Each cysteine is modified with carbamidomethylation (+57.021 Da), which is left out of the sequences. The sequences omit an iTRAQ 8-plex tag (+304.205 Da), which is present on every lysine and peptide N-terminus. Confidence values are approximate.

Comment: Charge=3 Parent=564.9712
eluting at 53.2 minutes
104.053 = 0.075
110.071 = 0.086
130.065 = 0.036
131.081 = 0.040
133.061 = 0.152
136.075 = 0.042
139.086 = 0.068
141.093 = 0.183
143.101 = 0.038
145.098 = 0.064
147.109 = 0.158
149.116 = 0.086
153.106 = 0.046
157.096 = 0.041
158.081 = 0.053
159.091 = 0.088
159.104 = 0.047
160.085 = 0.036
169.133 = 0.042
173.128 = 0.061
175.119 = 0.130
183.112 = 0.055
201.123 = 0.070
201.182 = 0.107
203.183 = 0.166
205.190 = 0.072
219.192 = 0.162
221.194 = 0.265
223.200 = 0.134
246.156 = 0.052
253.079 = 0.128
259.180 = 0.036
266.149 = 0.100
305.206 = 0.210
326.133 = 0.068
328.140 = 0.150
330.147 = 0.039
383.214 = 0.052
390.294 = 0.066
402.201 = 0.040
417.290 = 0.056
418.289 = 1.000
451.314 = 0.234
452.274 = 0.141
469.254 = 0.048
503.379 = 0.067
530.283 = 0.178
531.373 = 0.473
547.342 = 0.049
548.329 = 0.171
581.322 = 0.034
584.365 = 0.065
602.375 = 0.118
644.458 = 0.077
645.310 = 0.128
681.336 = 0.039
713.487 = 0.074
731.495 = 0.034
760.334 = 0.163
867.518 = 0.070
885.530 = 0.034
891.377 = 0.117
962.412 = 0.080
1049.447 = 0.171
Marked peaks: 175.119 y1 +R; 246.156 y2 +A; 383.214 y3 +H; 530.283 y4 +F; 645.310 y5 +D; 760.334 y6 +D; 891.377 y7 +M; 962.412 y8 +A; 1049.447 y9 +S; 644.458 b3 +LII; 731.495 b4 +S; 713.487 b4-18; 173.128 int(IS-28); 183.112 int(IS-18); 201.123 int(IS); 104.053 immonium M; 110.071 immonium H
Shortlist:
* LIISAMDDFHAR, probability 0.99
Theoretical neutral mass: 1691.8972 Da; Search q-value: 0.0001; Measured neutral mass: 1691.892 Da; Termini: one end was not made by the enzyme; Residues whose order the peaks leave open: L1-I3

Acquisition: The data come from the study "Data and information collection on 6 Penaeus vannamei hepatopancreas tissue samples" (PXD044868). The sample was sourced from Penaeus vannamei. Experimental condition: material: hepatopancreas; treatment: white spot syndrome virus infection; time: 12 h post infection. Enzyme: trypsin. MS used: Q Exactive HF.